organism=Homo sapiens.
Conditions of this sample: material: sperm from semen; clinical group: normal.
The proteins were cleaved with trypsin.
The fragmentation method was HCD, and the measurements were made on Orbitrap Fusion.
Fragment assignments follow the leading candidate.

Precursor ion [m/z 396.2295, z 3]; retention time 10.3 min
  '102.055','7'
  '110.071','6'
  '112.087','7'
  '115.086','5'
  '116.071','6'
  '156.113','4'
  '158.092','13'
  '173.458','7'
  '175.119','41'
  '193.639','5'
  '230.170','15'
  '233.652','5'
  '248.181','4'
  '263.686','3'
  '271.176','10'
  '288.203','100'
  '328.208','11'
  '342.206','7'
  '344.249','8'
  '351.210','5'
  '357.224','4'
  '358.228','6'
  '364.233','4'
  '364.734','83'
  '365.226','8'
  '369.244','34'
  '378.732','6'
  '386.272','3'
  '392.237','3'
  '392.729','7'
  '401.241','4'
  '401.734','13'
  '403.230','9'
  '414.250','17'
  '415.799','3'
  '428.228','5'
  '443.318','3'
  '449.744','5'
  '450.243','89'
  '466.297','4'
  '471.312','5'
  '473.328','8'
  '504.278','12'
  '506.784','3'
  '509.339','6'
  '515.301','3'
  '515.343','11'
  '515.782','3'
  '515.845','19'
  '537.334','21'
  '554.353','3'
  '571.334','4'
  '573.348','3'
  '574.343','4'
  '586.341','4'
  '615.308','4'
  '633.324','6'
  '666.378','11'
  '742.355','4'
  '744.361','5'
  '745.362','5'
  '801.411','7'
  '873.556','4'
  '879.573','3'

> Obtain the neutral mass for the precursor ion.
M = (m/z − 1.00728) × 3 = 1185.667 Da.

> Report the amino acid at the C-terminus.
Residue: arginine (R).

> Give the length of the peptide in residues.
8 residues long.

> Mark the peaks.
175.119 y1 +R
288.203 y2 +L
403.230 y3 +N(deam)
504.278 y4 +T
633.324 y5 +E
801.411 y7 +PA
386.272 b1 +(tmt)-R
193.639 b1++
342.206 b4++ +PAE
392.729 b5++ +T
450.243 b6++ +N(deam)
506.784 b7++ +L
158.092 y1-NH3
271.176 y2-NH3
615.308 y5-H2O
466.297 b2-NH3
233.652 b2-NH3++
537.334 b3-NH3
666.378 b4-NH3
102.055 Imm-E
112.087 Imm-R-NH3
230.170 intact tag

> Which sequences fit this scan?
#1 (tmt)-RPAETN(deam)LR (99%)

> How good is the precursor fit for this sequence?
Calc. m/z 396.2296, error -0.2 ppm.

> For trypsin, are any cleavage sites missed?
No missed cleavages.

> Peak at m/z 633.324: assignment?
m/z 633.324 is due to y5, that is, the last 5 residues (ETNLR), charge 1+.

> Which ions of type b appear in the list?
b1, b4, b5, b6 and b7.